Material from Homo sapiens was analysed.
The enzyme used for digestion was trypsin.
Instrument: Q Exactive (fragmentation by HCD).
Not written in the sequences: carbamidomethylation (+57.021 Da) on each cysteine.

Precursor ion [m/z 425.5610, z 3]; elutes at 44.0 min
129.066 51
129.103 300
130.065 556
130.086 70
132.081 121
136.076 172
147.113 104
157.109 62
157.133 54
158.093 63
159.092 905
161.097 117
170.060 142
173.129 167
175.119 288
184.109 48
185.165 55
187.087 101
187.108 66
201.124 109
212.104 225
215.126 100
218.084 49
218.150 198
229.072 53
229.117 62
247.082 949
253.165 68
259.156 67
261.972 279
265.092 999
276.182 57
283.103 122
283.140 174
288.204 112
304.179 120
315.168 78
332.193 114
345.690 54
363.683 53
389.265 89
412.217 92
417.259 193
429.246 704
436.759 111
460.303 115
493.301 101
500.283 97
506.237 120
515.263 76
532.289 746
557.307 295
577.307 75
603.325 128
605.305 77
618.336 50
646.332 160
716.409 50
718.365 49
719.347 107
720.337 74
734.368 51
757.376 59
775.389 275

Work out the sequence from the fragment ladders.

The precursor appears at m/z 425.5610 with charge 3+; its neutral mass is 1273.661 Da.

Reading from the C-terminal end, the y series starts at water plus a proton (19.018):
y1 147.113: +128.095 = K
y2 218.150: +71.037 = A
y3 332.193: +114.043 = N
y4 429.246: +97.053 = P
y5 500.283: +71.037 = A
y6 557.307: +57.024 = G
Taking the last y ion from MH+ leaves 717.36 = a stretch that the mass alone does not identify

b ladder from the N-terminus, baseline proton = 1.007:
b2 304.179: +303.172 = a gap (could be F + R, in either order)
b3 417.259: +113.080 = L/I
b4 532.289: +115.030 = D
b5 718.365: +186.076 = W
b6 775.389: +57.024 = G

These steps get as far as <303.172>LDWGAPNAK, leaving the gaps open. L stands for leucine or isoleucine, which have the same mass.

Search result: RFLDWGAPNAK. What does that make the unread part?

- RF: calculated 303.170, observed 303.172
Calculated mass 1273.657 Da; observed 1273.661 Da.

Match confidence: confident
Fragment ions: y1 (147.113), y2 (218.150), y3 (332.193), y4 (429.246), y4²⁺ (215.126), y5 (500.283), y6 (557.307), b2 (304.179), b3 (417.259), b4 (532.289), b5 (718.365), b6 (775.389), y1-H2O (129.103), y1-NH3 (130.086), y2-NH3 (201.124), y3-NH3 (315.168), y4-NH3 (412.217), y7-NH3²⁺ (363.683), b4-NH3 (515.263), b6-H2O (757.376), a2 (276.182), a3 (389.265), int(GA) (129.066), int(PN-CO) (184.109), int(PN) (212.104), int(LD) (229.117), int(APN) (283.140), immonium W (159.092)